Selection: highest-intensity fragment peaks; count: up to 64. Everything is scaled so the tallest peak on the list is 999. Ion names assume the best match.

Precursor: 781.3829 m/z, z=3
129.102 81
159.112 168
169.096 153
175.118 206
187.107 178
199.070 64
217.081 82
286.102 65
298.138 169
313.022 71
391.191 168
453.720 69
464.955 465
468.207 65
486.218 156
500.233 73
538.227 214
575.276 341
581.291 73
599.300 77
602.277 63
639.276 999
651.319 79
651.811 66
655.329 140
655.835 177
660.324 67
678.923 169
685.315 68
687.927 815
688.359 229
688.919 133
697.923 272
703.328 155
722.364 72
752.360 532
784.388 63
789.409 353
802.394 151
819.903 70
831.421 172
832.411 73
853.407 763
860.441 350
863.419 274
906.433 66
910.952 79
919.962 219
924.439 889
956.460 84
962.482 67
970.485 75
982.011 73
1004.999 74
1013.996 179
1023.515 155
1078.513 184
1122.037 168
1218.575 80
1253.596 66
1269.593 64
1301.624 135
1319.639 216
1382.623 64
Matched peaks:
159.112	a2
169.096	b2-18
175.118	y1
187.107	b2
199.070	int. SE-18
217.081	int. SE
298.138	b3-18
391.191	y3
453.720	y8-18^2
486.218	b5-18
538.227	y4
575.276	y5-64
599.300	b6-18
639.276	y5
651.319	b13-18^2
651.811	b13-17^2
660.324	b13^2
688.359	y6-64
752.360	y6
789.409	y7-64
819.903	y15^2
831.421	y16-64^2
832.411	b9
853.407	y7
860.441	y8-64
863.419	y16^2
906.433	y8-18
910.952	y17-18^2
919.962	y17^2
924.439	y8
970.485	y18^2
1004.999	y19-18^2
1013.996	y19^2
1023.515	y9
1078.513	y20^2
1122.037	y21^2
1218.575	b12
1253.596	y11
1301.624	b13-18
1319.639	b13
1382.623	y12
Candidates, best first:
1. VSESTISGAKEETVATLTM[Oxidation]TDR, 99%
Modifications: oxidation on M19 | Elemental formula: C95H164N26O40S | Calculated monoisotopic mass: 2341.1319 Da | Precursor error: -2.1 ppm | Matched intensity: 72% | Backbone bonds with an ion: 19 of 21 | Measured neutral mass: 2341.127 Da | Order not shown by the fragments: G8-A9, T20-D21

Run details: Source organism: Homo sapiens. Cleaved with trypsin. Spectra were acquired by HCD fragmentation.